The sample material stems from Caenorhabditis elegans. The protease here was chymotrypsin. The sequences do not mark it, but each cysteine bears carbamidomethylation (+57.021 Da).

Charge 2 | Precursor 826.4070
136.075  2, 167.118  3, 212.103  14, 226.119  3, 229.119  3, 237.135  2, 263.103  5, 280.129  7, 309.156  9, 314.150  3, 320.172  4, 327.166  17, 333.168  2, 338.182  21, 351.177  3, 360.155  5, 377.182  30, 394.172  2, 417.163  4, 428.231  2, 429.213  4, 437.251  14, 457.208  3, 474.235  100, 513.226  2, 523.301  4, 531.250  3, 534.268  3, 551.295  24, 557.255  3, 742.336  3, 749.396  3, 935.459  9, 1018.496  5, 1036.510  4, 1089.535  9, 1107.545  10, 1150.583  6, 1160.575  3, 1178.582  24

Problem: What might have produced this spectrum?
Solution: SLHVNPTGETAAPPNF 99%

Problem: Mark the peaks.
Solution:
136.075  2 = unknown, 167.118  3 = unknown, 212.103  14 = int. NP, 226.119  3 = unknown, 229.119  3 = unknown, 237.135  2 = int. HV, 263.103  5 = y(2)-NH3, 280.129  7 = y(2), 309.156  9 = int. PPN, 314.150  3 = unknown, 320.172  4 = b(3)-H2O, 327.166  17 = unknown, 333.168  2 = unknown, 338.182  21 = b(3), 351.177  3 = int. HVN, 360.155  5 = y(3)-NH3, 377.182  30 = y(3), 394.172  2 = unknown, 417.163  4 = unknown, 428.231  2 = unknown, 429.213  4 = unknown, 437.251  14 = b(4), 457.208  3 = y(4)-NH3, 474.235  100 = y(4), 513.226  2 = unknown, 523.301  4 = a(5), 531.250  3 = unknown, 534.268  3 = b(5)-NH3, 551.295  24 = b(5), 557.255  3 = int. PTGETA, 742.336  3 = unknown, 749.396  3 = b(7), 935.459  9 = b(9), 1018.496  5 = b(10)-H2O, 1036.510  4 = b(10), 1089.535  9 = b(11)-H2O, 1107.545  10 = b(11), 1150.583  6 = a(12), 1160.575  3 = b(12)-H2O, 1178.582  24 = b(12)

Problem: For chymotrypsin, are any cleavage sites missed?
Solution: The number of missed sites is 1: after L2.

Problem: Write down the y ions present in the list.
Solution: y2, y3 and y4.

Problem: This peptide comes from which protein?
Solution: Nematode cuticle collagen N-terminal domain-containing protein (col-184, Q19470), residues 62 to 77.

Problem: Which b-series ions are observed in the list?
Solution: b3, b4, b5, b7, b9, b10, b11 and b12.